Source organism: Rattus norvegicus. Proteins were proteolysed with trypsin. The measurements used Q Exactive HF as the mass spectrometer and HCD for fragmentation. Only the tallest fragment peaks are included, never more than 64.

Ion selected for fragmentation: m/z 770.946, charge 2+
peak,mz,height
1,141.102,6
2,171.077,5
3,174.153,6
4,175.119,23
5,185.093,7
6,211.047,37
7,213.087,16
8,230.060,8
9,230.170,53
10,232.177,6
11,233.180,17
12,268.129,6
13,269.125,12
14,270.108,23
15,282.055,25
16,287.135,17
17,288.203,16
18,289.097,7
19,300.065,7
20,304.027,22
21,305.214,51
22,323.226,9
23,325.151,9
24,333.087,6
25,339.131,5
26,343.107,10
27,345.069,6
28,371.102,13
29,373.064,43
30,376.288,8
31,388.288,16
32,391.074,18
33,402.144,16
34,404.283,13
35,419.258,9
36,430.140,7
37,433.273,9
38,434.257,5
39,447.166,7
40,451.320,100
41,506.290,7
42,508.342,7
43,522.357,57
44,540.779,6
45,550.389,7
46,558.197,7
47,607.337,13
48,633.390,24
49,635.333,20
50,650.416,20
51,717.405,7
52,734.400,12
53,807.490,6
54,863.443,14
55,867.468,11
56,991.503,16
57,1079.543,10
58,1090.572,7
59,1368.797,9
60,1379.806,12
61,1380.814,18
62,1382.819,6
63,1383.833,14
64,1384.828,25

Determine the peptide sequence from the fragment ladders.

Precursor m/z 770.946, charge 2+, neutral mass 1539.877 Da.

y ions in order from the C-terminus, measured from water plus a proton (19.018):
y1 451.320: +432.302 = K(+304.21)
y2 550.389: +99.069 = V
y4 807.490: +257.101 = maybe A + W, or C(+57.02) + P, or E + Q; order not shown
Whole peptide (MH+) minus the last y ion: 733.39 = unidentified residues

b series from the N-terminal end, starting value H+ (1.007):
b1 419.258: +418.251 = N with the terminal +304.21
b2 506.290: +87.032 = S
b3 635.333: +129.043 = E
b4 734.400: +99.067 = V
b5 863.443: +129.043 = E
b6 991.503: +128.060 = Q
b7 1090.572: +99.069 = V
From the end of the b ladder to the whole peptide (MH+, less water): 432.30 = K(+304.21)

The peptide that matches is [TMTpro]-NSEVEQVK[TMTpro], with a calculated mass of 1539.875 Da.

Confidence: 0.99
Peak labels:
451.320 → y(1)
550.389 → y(2)
807.490 → y(4)
419.258 → b(1)
506.290 → b(2)
635.333 → b(3)
734.400 → b(4)
863.443 → b(5)
991.503 → b(6)
1090.572 → b(7)
607.337 → a(3)
305.214 → tag ion